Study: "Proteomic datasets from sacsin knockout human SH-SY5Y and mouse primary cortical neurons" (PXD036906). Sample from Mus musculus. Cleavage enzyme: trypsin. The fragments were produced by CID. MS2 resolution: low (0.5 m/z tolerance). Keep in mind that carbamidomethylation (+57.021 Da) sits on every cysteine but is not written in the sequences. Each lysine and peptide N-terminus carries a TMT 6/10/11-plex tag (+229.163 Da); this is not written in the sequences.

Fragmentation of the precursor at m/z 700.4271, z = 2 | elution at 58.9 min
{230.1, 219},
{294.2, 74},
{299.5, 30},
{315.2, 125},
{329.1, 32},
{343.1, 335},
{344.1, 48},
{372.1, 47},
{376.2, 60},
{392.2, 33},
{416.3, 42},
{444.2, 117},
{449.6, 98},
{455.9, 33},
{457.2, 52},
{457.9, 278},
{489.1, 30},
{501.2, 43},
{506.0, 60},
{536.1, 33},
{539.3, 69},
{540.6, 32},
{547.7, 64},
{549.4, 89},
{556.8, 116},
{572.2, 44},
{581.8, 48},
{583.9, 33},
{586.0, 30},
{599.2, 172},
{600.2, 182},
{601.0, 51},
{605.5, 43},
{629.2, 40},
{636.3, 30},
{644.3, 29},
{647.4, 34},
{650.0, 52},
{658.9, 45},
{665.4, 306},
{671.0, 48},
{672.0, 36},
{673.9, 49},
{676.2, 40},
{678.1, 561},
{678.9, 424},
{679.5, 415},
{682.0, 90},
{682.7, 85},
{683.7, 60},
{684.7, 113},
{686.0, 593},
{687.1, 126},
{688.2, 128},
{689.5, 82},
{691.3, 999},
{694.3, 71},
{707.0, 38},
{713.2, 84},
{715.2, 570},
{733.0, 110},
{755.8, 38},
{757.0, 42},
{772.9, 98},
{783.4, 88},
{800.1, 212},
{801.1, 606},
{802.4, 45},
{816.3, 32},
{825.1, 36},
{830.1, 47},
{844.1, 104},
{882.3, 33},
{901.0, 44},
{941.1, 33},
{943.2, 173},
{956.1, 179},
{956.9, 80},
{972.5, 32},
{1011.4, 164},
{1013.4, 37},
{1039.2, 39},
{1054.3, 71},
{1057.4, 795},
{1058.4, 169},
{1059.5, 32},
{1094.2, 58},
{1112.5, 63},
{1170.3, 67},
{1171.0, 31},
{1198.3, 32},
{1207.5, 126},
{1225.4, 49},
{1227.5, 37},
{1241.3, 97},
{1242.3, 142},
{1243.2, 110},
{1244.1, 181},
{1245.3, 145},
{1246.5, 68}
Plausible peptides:
* LTGVSNPITIR | 99%
Modified residues: only the fixed ones | Formula: C59[13C]4H111N16[15N]O18 | Intensity explained: 37% | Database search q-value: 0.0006 | Order not fixed by the main ion series: P7-I8, I10-R11
Annotated peaks: 691.3 is precursor-H2O(2+), 1057.4 is y10, 801.1 is b6, 343.1 is b1, 800.1 is y7, 600.2 is b4, 956.1 is y9, 599.2 is y5, 1058.4 is y10 M+1, 1011.4 is b8, 1207.5 is b10-H2O, 315.2 is a1, 444.2 is b2, 713.2 is y6, 956.9 is y9 M+1, 1112.5 is b9, 601.0 is b4 M+1, 372.1 is y3-NH3, 572.2 is a4, 501.2 is b3, 882.3 is y8-NH3